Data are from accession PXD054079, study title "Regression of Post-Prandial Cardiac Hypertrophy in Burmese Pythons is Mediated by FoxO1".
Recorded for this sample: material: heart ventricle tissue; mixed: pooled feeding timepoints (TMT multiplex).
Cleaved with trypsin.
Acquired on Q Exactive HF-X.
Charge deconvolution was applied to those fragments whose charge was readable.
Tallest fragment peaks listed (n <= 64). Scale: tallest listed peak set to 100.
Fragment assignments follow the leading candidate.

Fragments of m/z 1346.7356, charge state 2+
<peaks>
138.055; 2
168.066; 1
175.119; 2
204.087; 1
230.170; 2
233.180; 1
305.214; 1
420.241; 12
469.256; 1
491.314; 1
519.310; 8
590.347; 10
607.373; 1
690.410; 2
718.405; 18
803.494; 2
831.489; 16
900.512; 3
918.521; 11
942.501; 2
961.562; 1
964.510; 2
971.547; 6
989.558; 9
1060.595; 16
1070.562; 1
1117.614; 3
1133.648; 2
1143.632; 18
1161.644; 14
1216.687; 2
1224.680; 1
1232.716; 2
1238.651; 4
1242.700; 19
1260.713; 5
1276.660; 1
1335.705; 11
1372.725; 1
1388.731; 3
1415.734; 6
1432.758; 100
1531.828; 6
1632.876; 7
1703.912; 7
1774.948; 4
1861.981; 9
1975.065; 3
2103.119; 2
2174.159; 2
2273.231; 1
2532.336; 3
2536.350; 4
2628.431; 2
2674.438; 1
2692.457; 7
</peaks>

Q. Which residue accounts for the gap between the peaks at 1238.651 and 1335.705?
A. Subtraction gives 97.054, which matches the residue mass of proline (P) (97.053).

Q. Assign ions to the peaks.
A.
  175.119 y1+
  469.256 y3+
  942.501 y8+
  1070.562 y9+
  1238.651 y11+
  1335.705 y12+
  1432.758 y13+
  1531.828 y14+
  1632.876 y15+
  1703.912 y16+
  1774.948 y17+
  1861.981 y18+
  1975.065 y19+
  2103.119 y20+
  2174.159 y21+
  2273.231 y22+
  420.241 b1+
  519.310 b2+
  590.347 b3+
  718.405 b4+
  831.489 b5+
  918.521 b6+
  989.558 b7+
  1060.595 b8+
  1161.644 b9+
  1260.713 b10+
  1415.734 y13-NH3+
  900.512 b6-H2O+
  971.547 b7-H2O+
  1143.632 b9-H2O+
  1242.700 b10-H2O+
  491.314 a2+
  690.410 a4+
  803.494 a5+
  961.562 a7+
  1133.648 a9+
  1232.716 a10+
  2692.457 p+
  305.214 whole tag

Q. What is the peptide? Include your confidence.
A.
  (+304.21)-DVAQLSAATVPPPAQSTTAIFFR (high, 99%)

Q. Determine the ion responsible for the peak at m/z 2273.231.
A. At m/z 2273.231: y22+, corresponding to the last 22 residues (VAQLSAATVPPPAQSTTAIFFR), charge 1+.